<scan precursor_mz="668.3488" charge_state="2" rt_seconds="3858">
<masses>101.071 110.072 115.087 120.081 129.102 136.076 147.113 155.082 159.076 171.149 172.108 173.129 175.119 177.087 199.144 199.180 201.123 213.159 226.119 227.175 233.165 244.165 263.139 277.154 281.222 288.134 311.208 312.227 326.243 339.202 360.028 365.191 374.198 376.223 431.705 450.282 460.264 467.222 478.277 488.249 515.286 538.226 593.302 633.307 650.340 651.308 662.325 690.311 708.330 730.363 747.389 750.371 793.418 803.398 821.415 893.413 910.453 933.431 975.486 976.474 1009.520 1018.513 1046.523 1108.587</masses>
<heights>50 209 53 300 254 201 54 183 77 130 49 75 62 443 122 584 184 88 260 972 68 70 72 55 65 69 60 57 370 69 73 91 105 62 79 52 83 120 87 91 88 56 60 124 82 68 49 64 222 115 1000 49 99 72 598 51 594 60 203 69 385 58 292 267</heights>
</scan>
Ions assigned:
| m/z | ion |
|---|---|
| 110.072 | Imm-H |
| 159.076 | y2-H2O |
| 177.087 | y2 |
| 226.119 | internal-PGA |
| 339.202 | internal-LPGA |
| 365.191 | b4 |
| 450.282 | a5 |
| 460.264 | b5-H2O |
| 478.277 | b5 |
| 488.249 | b10++ |
| 515.286 | y6 |
| 593.302 | b6 |
| 690.311 | b7-H2O |
| 708.330 | b7 |
| 793.418 | a8 |
| 803.398 | b8-H2O |
| 821.415 | b8 |
| 975.486 | b10 |
| 1046.523 | b11 |
Interpretation: AVGHLDDLPGALSA [secure, 99%]
Molecular formula: C58H94N16O20; Calculated monoisotopic mass: 1334.6830 Da; Matched intensity: 29%; Cleavages seen: 8 of 13; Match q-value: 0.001; Observed mass: 1334.683 Da; Specificity: one end was not made by the enzyme; Order not fixed by the main ion series: A1-H4, P9-G10, S13-A14

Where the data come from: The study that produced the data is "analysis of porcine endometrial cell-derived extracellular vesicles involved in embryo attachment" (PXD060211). Sample origin: Sus scrofa domesticus. Recorded for this sample: strain: primary endometrial cells; material: extracellular vesicles from cell culture medium; medium: DMEM without fetal bovine serum. The digesting enzyme was trypsin. The spectra were recorded on Q Exactive.